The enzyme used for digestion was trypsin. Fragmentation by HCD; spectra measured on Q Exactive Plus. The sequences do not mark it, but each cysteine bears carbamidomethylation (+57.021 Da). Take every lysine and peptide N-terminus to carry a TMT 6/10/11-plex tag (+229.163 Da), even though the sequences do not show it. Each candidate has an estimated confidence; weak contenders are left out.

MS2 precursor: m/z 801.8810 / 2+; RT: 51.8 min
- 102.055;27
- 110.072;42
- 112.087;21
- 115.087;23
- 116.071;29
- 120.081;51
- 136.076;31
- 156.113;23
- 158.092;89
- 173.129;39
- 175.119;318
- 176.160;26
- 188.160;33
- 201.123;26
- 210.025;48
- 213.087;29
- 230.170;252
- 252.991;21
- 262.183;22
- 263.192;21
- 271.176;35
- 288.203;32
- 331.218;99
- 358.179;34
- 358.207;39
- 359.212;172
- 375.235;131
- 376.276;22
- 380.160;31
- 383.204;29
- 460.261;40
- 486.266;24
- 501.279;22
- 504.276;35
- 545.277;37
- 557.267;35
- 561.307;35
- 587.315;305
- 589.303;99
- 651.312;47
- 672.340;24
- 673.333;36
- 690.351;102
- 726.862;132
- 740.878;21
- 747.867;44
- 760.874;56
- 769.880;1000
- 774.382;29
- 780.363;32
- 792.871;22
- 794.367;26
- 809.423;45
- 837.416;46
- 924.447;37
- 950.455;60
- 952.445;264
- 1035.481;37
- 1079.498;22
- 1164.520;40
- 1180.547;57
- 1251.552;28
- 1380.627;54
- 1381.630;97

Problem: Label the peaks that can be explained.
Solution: y1 at 175.119; y2 at 288.203; y3 at 375.235; y4 at 504.276; y5 at 651.312; b1 at 359.212; b2 at 460.261; b3 at 589.303; b4 at 690.351; b5 at 837.416; b6 at 952.445; y1-NH3 at 158.092; y2-NH3 at 271.176; y3-NH3 at 358.207; y4-H2O at 486.266; y5-CH4SO at 587.315; y8-CH4SO at 950.455; y9-CH4SO at 1079.498; y10-CH4SO at 1180.547; b4-H2O at 672.340; b7-CH4SO at 1035.481; b8-CH4SO at 1164.520; b9-CH4SO at 1251.552; a1 at 331.218; a3 at 561.307; a5 at 809.423; a6 at 924.447; precursor-CH4SO++ at 769.880; precursor-H2O++ at 792.871; immonium E at 102.055; immonium R-NH3 at 112.087; immonium F at 120.081; whole tag at 230.170

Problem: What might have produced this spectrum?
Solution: ETETFDM[Oxidation]ESLR, fairly high, 90%